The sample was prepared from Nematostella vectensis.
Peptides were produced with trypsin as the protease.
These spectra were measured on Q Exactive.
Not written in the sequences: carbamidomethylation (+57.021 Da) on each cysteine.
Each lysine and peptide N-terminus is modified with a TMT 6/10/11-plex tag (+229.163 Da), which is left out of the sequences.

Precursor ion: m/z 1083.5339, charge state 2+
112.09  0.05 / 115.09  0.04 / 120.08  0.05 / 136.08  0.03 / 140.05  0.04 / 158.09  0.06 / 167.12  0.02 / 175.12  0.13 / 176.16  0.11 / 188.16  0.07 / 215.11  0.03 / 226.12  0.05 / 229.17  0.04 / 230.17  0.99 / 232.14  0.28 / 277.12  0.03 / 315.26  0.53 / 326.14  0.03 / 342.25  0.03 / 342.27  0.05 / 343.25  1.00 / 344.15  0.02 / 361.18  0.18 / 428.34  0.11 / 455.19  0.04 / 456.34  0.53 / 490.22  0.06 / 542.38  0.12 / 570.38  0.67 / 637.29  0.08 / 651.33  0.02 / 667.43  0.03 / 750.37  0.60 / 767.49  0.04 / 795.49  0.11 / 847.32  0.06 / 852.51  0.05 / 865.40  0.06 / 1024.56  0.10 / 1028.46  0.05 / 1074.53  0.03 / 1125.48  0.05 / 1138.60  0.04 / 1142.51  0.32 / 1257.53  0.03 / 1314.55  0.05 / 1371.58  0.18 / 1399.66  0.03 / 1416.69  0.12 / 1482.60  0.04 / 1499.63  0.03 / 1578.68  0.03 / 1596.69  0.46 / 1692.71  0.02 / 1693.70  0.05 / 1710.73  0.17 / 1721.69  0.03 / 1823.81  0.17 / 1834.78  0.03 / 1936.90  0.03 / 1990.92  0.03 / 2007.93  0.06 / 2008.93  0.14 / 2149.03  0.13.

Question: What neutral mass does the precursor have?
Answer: Subtract 1.00728 from the m/z and multiply the result by 2: 2165.053 Da.

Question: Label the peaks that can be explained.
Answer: y1+ = 175.12; y2+ = 232.14; y3+ = 361.18; y4+ = 490.22; y5+ = 637.29; y6+ = 750.37; y7+ = 865.40; y8+ = 1028.46; y9+ = 1142.51; y10+ = 1257.53; y11+ = 1314.55; y12+ = 1371.58; y13+ = 1499.63; y14+ = 1596.69; y15+ = 1710.73; y16+ = 1823.81; b1+ = 343.25; b2+ = 456.34; b3+ = 570.38; b4+ = 667.43; b5+ = 795.49; b6+ = 852.51; b8+ = 1024.56; b9+ = 1138.60; b11+ = 1416.69; y1-NH3+ = 158.09; y2-NH3+ = 215.11; y3-NH3+ = 344.15; y9-NH3+ = 1125.48; y13-NH3+ = 1482.60; y14-H2O+ = 1578.68; y15-H2O+ = 1692.71; y15-NH3+ = 1693.70; b11-NH3+ = 1399.66; a1+ = 315.26; a2+ = 428.34; a3+ = 542.38; a5+ = 767.49; precursor-H2O++ = 1074.53; int PQ = 226.12; int FE = 277.12; int PQGGD = 455.19; immonium R-NH3 = 112.09; immonium F = 120.08; immonium Y = 136.08; whole tag = 230.17

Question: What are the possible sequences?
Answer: IINPQGGDNYDLFEEGR (high, 99%)

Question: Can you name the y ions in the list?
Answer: y1, y2, y3, y4, y5, y6, y7, y8, y9, y10, y11, y12, y13, y14, y15 and y16.